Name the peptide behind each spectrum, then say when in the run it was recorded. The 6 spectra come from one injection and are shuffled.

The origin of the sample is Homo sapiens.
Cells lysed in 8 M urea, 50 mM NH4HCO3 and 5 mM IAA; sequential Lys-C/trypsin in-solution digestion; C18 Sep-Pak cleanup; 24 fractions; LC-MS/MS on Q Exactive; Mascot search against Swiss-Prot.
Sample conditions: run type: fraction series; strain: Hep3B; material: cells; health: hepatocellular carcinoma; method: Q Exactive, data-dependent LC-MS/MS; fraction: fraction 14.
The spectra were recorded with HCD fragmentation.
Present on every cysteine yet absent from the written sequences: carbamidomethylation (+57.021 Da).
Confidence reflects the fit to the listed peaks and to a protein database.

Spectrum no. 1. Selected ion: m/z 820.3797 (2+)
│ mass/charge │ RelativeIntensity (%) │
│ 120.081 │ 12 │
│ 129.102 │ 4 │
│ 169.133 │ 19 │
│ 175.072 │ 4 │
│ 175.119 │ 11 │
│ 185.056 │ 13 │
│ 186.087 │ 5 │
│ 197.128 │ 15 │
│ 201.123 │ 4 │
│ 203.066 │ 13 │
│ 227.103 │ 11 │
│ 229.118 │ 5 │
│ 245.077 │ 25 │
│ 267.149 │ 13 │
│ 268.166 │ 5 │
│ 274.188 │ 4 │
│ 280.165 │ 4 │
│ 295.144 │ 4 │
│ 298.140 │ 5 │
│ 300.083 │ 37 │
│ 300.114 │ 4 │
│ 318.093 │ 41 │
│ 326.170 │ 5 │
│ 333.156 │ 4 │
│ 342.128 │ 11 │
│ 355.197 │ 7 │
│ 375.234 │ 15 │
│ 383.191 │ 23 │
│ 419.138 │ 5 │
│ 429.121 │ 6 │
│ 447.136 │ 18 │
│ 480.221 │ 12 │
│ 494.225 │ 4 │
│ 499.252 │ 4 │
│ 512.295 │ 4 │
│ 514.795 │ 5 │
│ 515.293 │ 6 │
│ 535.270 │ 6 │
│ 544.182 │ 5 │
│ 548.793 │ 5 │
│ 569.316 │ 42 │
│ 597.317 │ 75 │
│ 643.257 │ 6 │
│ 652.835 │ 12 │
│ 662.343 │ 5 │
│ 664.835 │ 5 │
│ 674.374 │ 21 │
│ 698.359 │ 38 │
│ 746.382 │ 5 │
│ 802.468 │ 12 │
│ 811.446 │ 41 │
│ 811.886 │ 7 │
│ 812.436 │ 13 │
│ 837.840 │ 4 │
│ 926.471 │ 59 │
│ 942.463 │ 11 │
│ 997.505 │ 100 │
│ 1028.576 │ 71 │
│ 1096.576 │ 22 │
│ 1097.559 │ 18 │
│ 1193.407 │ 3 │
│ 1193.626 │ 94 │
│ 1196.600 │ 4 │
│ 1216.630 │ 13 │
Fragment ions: y1 +R 175.119; y2 +V 274.188; y3 +T 375.234; y4 +H 512.295; y5 +G 569.316; y6 +E 698.359; y7 +I 811.446; y8 +D 926.471; y9 +A 997.505; y9++ 499.252; y10 +V 1096.576; y10++ 548.793; y11 +P 1193.626; y11++ 597.317; b2 +DS 203.066; b3 +D 318.093; b4 +E 447.136; b5 +P 544.182; b6 +V 643.257; y12-H2O++ 652.835; b2-H2O 185.056; b3-H2O 300.083; b4-H2O 429.121; a2 175.072; a4 419.138; int(PV-CO) 169.133; int(PV) 197.128; int(TV) 201.123; int(EP) 227.103; int(DI) 229.118; int(DE) 245.077; int(PVA) 268.166; int(EPV) 326.170; int(DEP) 342.128; int(PVAD) 383.191
Best candidate: DSDEPVADIEGHTVR [secure]
Eluted at 25.5 min

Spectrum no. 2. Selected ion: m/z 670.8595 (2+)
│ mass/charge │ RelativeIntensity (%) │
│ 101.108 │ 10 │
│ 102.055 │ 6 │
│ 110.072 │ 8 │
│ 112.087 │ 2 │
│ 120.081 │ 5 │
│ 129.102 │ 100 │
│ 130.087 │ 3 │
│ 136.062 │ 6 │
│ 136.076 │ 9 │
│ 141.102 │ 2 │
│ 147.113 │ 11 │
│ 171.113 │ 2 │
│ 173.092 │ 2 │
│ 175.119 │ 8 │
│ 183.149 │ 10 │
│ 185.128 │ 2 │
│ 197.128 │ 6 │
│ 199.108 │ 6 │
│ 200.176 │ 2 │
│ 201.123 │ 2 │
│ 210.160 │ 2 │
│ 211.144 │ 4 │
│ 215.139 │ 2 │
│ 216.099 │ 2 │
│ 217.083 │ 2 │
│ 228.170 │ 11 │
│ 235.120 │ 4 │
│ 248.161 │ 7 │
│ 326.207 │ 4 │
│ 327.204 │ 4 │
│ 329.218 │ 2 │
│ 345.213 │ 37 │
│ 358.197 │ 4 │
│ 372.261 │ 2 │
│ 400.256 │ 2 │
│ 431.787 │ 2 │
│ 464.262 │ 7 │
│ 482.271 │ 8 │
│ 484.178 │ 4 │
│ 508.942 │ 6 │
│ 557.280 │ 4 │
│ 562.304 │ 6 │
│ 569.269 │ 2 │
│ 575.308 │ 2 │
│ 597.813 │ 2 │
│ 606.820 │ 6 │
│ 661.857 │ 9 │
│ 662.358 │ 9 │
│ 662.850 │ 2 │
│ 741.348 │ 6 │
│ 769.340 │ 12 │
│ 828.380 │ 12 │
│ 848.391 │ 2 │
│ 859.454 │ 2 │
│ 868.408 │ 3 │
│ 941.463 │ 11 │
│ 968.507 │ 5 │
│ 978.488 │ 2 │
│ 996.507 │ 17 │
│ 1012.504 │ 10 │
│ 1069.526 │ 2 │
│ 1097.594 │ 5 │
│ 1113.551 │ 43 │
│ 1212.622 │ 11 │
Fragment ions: y1 +K 147.113; y2 +T 248.161; y3 +P 345.213; y4 +H 482.271; y6 +CW 828.380; y7 +L 941.463; y8 +A 1012.504; y9 +T 1113.551; y9++ 557.280; y10 +V 1212.622; y10++ 606.820; b2 +KV 228.170; b3 +T 329.218; b4 +A 400.256; b7 +LCW 859.454; b8 +H 996.507; b10++ +PT 597.813; y1-H2O 129.102; y1-NH3 130.087; y3-H2O 327.204; y4-H2O 464.262; b2-H2O 210.160; b2-NH3 211.144; b8-H2O 978.488; a1 101.108; a2 200.176; a4 372.261; a8 968.507; precursor-H2O++ 661.857; int(PT-CO) 171.113; int(TA) 173.092; int(AL) 185.128; int(PT) 199.108; int(VT) 201.123; int(HP) 235.120; int(CWH) 484.178; Imm-H 110.072; precursor-H2O++ iso1 662.358
Best candidate: KVTALCWHPTK [secure]
Eluted at 19.6 min

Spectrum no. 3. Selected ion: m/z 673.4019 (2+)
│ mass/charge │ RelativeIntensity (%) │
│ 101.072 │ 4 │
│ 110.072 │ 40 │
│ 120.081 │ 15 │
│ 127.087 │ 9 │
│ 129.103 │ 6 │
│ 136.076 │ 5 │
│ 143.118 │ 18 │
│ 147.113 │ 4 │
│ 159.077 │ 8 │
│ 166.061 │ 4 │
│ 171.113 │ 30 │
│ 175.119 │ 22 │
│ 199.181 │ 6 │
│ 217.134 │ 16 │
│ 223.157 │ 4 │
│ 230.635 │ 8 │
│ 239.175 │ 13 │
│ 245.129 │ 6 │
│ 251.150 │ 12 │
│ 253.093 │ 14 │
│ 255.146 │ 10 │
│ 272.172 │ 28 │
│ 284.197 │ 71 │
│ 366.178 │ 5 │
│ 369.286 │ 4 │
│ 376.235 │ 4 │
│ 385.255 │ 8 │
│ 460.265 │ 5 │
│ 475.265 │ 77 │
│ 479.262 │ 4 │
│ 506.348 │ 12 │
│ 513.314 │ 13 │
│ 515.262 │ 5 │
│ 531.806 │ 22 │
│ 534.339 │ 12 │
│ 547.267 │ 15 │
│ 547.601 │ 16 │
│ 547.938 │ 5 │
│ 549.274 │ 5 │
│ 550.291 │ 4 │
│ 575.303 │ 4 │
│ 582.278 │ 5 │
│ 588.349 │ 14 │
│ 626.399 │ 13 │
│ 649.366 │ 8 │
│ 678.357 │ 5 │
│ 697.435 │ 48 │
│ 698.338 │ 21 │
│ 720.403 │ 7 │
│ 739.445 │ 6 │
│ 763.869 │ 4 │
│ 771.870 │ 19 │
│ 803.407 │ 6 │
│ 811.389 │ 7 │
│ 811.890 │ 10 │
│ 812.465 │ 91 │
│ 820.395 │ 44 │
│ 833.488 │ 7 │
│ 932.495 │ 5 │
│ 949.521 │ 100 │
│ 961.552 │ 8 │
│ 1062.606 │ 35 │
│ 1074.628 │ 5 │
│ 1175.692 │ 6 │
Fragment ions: y1 +R 175.119; y2 +P 272.172; y3 +I 385.255; y4 +Q 513.314; y5 +I 626.399; y6 +A 697.435; y7 +D 812.465; y8 +H 949.521; y8++ 475.265; y9 +L 1062.606; y9++ 531.806; y10 +L 1175.692; y10++ 588.349; b2 +GL 171.113; b3 +L 284.197; b5 +LH 534.339; b6 +D 649.366; b7 +A 720.403; b8 +I 833.488; b9 +Q 961.552; b10 +I 1074.628; y2-NH3 255.146; y8-NH3 932.495; a2 143.118; a5 506.348; int(LH-CO) 223.157; int(LH) 251.150; int(HD) 253.093; int(LHD) 366.178; int(LLHD) 479.262; Imm-Q 101.072; Imm-H 110.072
Best candidate: GLLLHDAIQIPR [secure]
Eluted at 34.4 min

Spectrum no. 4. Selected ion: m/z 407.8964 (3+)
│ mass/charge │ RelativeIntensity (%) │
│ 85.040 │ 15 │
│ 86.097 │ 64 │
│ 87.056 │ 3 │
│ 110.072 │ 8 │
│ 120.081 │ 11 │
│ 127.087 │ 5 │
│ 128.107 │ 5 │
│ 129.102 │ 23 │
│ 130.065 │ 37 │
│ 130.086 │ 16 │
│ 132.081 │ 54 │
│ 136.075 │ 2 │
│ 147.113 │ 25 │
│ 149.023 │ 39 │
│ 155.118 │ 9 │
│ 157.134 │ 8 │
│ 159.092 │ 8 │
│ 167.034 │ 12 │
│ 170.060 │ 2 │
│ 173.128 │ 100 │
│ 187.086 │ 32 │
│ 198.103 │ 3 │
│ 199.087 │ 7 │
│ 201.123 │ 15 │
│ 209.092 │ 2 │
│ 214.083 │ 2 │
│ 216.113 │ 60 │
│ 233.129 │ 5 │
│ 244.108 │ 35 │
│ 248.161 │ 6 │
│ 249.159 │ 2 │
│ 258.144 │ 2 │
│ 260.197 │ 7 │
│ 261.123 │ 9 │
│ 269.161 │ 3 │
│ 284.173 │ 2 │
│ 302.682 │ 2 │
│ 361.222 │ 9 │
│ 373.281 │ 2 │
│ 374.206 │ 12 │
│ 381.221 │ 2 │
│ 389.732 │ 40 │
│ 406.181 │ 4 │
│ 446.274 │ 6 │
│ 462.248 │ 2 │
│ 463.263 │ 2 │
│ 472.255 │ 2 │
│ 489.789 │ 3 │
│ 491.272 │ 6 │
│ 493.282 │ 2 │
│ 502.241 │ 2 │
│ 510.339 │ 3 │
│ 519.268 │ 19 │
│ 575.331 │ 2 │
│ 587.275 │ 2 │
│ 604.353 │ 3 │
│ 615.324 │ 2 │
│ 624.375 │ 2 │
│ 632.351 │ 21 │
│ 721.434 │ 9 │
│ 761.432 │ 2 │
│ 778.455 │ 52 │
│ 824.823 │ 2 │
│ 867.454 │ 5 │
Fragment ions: y1 +K 147.113; y2 +I 260.197; y3 +L 373.281; y4 +H 510.339; y6 +PN 721.434; y6++ 361.222; y7 +G 778.455; y7++ 389.732; y8++ +I 446.274; y9++ +S 489.789; b2 +GW 244.108; y1-H2O 129.102; y1-NH3 130.086; y7-NH3 761.432; y7-NH3++ 381.221; a2 216.113; int(SI-CO) 173.128; int(SI) 201.123; int(SIG) 258.144; int(GPNH) 406.181; int(PNHL) 462.248; int(PNHLI) 575.331; Imm-L/I 86.097; Imm-N 87.056; Imm-H 110.072; Imm-W 159.092
Best candidate: GWSIGPNHLIK [secure]
Eluted at 30.1 min

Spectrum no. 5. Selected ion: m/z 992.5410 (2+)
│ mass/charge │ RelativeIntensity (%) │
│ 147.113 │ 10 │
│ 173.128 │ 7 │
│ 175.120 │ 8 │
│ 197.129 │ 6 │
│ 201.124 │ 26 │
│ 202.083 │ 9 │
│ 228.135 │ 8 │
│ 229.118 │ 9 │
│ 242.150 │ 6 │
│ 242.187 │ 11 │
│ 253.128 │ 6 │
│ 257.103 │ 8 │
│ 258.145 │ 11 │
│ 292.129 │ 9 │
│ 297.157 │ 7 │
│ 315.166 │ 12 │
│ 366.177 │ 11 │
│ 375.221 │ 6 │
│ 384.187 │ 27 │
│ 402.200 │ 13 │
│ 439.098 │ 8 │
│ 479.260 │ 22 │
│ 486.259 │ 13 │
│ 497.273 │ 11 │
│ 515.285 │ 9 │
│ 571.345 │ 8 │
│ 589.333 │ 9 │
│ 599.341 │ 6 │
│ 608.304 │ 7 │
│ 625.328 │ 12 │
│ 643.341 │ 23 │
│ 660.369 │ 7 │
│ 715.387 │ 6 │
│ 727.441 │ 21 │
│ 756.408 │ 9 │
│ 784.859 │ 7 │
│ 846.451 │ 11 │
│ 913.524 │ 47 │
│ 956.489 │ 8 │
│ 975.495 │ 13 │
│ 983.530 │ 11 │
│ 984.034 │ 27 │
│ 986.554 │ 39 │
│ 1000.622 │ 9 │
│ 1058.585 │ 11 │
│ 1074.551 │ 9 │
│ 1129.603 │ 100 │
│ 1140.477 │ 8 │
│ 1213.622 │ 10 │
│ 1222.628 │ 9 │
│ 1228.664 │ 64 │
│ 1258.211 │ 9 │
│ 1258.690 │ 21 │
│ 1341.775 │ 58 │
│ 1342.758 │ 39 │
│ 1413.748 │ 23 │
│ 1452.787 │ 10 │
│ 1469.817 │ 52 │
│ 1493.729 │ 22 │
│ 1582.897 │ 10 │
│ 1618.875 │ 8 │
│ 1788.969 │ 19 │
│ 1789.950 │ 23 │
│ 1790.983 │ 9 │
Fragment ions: y1 +K 147.113; y3 +VE 375.221; y5 +PV 571.345; y6 +R 727.441; y7 +W 913.524; y9 +SE 1129.603; y10 +V 1228.664; y12 +QL 1469.817; y13 +L 1582.897; b2 +SL 201.124; b3 +N 315.166; b4 +S 402.200; b5 +L 515.285; b6 +Q 643.341; b12 1413.748; y2-H2O 258.145; y12-NH3 1452.787; b3-H2O 297.157; b4-H2O 384.187; b5-H2O 497.273; b6-H2O 625.328; b15-NH3++ 846.451; a2 173.128; precursor-H2O++ 983.530; precursor-NH3++ 984.034; int(PV) 197.129; int(NS) 202.083; int(LN) 228.135; int(VE) 229.118; int(LQ) 242.150
Best candidate: SLNSLQLVSEWRPVVEK [probable]
Apparently also in the isolation window: FGSAQGSQFVEWASAGNLK [z=2] - b3 292.129; y6 589.333; y7 660.369; y9 975.495; y14 1493.729
Eluted at 39.8 min

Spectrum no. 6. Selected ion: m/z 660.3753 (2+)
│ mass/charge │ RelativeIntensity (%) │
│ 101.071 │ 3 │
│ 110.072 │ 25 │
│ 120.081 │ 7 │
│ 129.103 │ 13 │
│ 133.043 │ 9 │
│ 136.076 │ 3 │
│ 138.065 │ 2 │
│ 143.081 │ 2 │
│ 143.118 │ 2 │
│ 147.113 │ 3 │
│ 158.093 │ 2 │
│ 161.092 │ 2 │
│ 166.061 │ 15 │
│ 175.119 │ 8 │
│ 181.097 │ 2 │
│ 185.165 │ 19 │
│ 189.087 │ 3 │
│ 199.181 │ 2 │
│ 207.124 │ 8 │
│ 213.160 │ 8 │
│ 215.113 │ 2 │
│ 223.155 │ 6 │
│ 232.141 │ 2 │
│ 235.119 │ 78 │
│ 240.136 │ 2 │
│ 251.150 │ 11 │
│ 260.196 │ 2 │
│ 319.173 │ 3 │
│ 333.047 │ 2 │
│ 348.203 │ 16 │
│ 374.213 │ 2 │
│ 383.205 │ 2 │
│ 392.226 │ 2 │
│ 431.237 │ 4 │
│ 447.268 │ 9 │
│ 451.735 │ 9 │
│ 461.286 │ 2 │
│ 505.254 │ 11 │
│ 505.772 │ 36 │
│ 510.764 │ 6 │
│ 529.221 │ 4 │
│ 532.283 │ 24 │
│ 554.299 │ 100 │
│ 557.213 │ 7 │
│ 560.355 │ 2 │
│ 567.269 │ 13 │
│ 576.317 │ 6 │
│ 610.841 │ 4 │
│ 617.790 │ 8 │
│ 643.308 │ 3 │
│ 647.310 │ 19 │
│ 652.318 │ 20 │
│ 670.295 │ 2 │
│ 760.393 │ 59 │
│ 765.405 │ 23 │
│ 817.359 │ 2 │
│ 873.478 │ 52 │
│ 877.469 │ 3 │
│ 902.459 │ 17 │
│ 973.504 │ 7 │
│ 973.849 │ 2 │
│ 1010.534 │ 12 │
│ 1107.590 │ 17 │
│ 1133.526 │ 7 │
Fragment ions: y1 +R 175.119; y2 +G 232.141; y4 +AA 374.213; y5 +G 431.237; y6 +T 532.283; y7 +D 647.310; y8 +L 760.393; y9 +I 873.478; y10 +H 1010.534; y10++ 505.772; y11 +P 1107.590; y11++ 554.299; y12++ +L 610.841; b2 +VL 213.160; b4 +PH 447.268; b5 +I 560.355; y1-NH3 158.093; y2-NH3 215.113; a2 185.165; int(AA) 143.081; int(PH-CO) 207.124; int(HI-CO) 223.155; int(PH) 235.119; int(HI) 251.150; int(LPH) 348.203; int(LPHI) 461.286; int(PHILD) 576.317; Imm-H 110.072
Best candidate: VLPHILDTGAAGR [secure]
Apparently also in the isolation window: STCAHLFWSGR [z=2] - b2 189.087; y3 319.173; y4 505.254; b5 557.213; y5 652.318; b6 670.295; y6 765.405; y7 902.459; y8 973.504; y9 1133.526
Eluted at 27.6 min